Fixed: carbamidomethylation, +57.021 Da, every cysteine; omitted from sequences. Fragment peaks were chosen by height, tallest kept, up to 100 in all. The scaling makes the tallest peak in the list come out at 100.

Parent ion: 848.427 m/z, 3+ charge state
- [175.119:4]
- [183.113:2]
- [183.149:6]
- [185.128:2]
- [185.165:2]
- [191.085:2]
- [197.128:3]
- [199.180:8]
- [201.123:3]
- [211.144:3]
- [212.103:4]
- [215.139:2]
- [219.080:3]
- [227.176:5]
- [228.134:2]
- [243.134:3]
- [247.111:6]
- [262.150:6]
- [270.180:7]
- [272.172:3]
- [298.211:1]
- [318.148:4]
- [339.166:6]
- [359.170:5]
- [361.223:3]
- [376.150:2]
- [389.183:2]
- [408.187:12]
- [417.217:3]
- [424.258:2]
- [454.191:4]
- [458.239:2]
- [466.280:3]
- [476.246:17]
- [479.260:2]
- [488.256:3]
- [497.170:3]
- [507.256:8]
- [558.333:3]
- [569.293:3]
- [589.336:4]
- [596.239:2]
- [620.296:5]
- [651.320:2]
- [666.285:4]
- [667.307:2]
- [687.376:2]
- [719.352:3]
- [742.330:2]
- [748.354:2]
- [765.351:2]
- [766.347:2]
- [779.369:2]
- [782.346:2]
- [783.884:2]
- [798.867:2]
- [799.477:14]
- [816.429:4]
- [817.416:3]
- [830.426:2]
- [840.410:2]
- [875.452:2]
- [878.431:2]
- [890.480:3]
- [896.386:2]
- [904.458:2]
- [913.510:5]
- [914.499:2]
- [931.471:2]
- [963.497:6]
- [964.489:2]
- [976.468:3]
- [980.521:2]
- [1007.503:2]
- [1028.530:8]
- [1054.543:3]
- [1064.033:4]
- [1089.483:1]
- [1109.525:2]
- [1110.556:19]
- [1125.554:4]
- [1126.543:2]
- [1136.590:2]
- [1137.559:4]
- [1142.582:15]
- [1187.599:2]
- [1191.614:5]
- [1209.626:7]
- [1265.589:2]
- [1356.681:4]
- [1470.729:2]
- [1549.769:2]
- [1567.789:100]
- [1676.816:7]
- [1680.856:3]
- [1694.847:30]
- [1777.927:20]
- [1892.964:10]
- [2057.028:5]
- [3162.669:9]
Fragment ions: [(175.12, "y1"), (272.17, "y2"), (558.33, "y5"), (687.38, "y6"), (816.43, "y7"), (963.50, "y8"), (1110.56, "y9"), (1209.63, "y10"), (1356.68, "y11"), (1470.73, "y12"), (1567.79, "y13"), (1680.86, "y14"), (1777.93, "y15"), (1892.96, "y16"), (1028.53, "y17 2+"), (1064.03, "y18 2+"), (1137.56, "y19 2+"), (270.18, "b3"), (417.22, "b4"), (488.26, "b5"), (651.32, "b6"), (766.35, "b7"), (976.47, "b9"), (1187.60, "b11"), (1191.61, "y10-H2O"), (1549.77, "y13-H2O"), (424.26, "b5-CH4SO"), (183.15, "internal PI-CO"), (191.09, "internal M[Oxidation]A-CO"), (211.14, "internal PI"), (212.10, "internal PN"), (219.08, "internal M[Oxidation]A"), (247.11, "internal VM[Oxidation]"), (318.15, "internal VM[Oxidation]A"), (359.17, "internal PNF"), (376.15, "internal YDP"), (458.24, "internal PNFV"), (497.17, "internal M[Oxidation]AYD")]
Top candidate: GIVM[Oxidation]AYDPIPNFVFFEEGTKPR
Confidence in the match: 99%
Formula: C119H175N27O33S | Monoisotopic mass: 2542.2566 Da | Explained intensity: 51% | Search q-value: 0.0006 | Source protein: AD domain-containing protein (At1g24050, A0A178WHV7) | Position in protein: 37-58 | Taxon: Arabidopsis thaliana | Residues whose order the peaks leave open: G1-V3, G18-K20

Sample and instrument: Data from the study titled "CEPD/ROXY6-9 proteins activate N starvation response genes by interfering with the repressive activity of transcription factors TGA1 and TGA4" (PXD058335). The sample comes from Arabidopsis thaliana. Experimental condition: strain: Col-0; material: root; treatment: biotin 150 µM, 1 h; extract: streptavidin pull-down of biotinylated proteins. The proteins underwent trypsin digestion. Note that the instrument was Q Exactive HF. Fragment peaks have been charge-reduced to 1+ wherever their charge could be determined.